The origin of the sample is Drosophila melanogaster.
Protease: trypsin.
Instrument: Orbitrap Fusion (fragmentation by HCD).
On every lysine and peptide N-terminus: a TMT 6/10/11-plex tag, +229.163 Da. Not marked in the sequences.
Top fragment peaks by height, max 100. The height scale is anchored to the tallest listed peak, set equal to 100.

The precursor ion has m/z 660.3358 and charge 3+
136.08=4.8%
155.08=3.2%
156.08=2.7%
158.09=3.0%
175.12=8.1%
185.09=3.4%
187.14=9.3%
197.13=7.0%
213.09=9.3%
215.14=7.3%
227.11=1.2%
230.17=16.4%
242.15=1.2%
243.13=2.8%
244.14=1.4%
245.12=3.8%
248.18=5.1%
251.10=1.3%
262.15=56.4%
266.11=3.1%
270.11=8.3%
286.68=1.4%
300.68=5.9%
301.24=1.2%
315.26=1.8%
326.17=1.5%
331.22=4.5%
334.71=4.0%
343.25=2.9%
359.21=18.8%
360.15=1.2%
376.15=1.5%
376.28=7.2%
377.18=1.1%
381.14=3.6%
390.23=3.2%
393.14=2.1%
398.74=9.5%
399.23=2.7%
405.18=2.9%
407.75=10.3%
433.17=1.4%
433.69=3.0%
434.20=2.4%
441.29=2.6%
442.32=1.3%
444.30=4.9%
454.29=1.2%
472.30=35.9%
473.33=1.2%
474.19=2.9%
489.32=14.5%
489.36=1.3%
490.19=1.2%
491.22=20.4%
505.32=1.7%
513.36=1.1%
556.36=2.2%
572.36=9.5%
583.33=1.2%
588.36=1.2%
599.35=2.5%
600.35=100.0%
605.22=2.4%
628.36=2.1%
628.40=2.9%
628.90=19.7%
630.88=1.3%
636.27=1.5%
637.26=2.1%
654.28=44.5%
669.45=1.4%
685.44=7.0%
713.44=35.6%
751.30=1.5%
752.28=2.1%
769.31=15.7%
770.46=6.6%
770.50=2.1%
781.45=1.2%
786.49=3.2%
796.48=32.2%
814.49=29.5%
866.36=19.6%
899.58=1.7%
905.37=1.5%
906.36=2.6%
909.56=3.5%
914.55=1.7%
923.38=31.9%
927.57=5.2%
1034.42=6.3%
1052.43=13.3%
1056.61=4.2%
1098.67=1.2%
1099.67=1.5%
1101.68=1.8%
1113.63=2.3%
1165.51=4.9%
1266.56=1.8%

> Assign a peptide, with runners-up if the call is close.
- ELQITLEGPDYGGDSR | high, 99%

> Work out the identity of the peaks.
136.08 imm Y, 155.08 GP internal, 158.09 y1-17, 175.12 y1, 185.09 PD-28 internal, 187.14 IT-28 internal, 197.13 IT-18 internal, 213.09 PD internal, 215.14 IT internal, 230.17 intact tag, 242.15 LQ internal, 243.13 LE internal, 244.14 y2-18, 245.12 y2-17, 262.15 y2, 270.11 GPD internal, 331.22 a1, 359.21 b1, 360.15 y3-17, 376.15 y7-18^2+, 377.18 y3, 393.14 DYGG internal, 433.17 GPDY internal, 433.69 y8^2+, 434.20 y4, 444.30 a2, 454.29 b2-18, 472.30 b2, 474.19 y5-17, 490.19 PDYGG internal, 491.22 y5, 572.36 a3, 583.33 b3-17, 600.35 b3, 605.22 PDYGGD internal, 636.27 y6-18, 637.26 y6-17, 654.28 y6, 685.44 a4, 713.44 b4, 751.30 y7-18, 752.28 y7-17, 769.31 y7, 786.49 a5, 796.48 b5-18, 814.49 b5, 866.36 y8, 899.58 a6, 905.37 y9-18, 906.36 y9-17, 909.56 b6-18, 923.38 y9, 927.57 b6, 1034.42 y10-18, 1052.43 y10, 1056.61 b7, 1113.63 b8, 1165.51 y11, 1266.56 y12

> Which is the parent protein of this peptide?
Fermitin 2 (Fit2, Q9VVD2), residues 387 to 402.